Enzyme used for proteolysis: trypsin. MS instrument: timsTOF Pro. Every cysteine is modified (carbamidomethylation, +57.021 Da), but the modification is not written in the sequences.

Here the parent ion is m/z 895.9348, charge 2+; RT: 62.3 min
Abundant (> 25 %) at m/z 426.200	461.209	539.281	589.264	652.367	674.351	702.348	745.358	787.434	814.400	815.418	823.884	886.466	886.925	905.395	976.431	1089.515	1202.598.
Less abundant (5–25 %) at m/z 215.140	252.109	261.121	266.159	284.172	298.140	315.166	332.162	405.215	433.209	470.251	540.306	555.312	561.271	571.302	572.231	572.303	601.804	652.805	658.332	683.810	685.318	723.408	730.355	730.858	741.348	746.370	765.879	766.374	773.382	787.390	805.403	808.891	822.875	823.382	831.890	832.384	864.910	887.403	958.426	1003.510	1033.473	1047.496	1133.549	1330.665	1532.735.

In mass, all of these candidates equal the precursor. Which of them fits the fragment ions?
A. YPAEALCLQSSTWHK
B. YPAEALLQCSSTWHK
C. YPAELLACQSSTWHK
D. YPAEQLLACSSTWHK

Answer: D

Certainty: confident
Ions assigned: {"284.172": "y2", "470.251": "y3", "571.302": "y4", "658.332": "y5", "745.358": "y6", "905.395": "y7", "976.431": "y8", "1089.515": "y9", "1202.598": "y10", "601.804": "y10++", "1330.665": "y11", "730.355": "y12++", "765.879": "y13++", "814.400": "y14++", "261.121": "b2", "332.162": "b3", "461.209": "b4", "589.264": "b5", "702.348": "b6", "815.418": "b7", "886.466": "b8", "1133.549": "b10", "822.875": "b14++", "266.159": "y2-H2O", "958.426": "y8-H2O", "805.403": "y14-H2O++", "572.231": "b5-NH3", "685.318": "b6-NH3", "433.209": "a4", "561.271": "a5", "674.351": "a6", "787.434": "a7", "886.925": "p-H2O++", "887.403": "p-NH3++", "298.140": "internal PAE", "426.200": "internal PAEQ", "539.281": "internal PAEQL", "652.367": "internal PAEQLL", "730.858": "y12++ iso1", "766.374": "y13++ iso1", "823.382": "b14++ iso1", "823.884": "b14++ iso2"}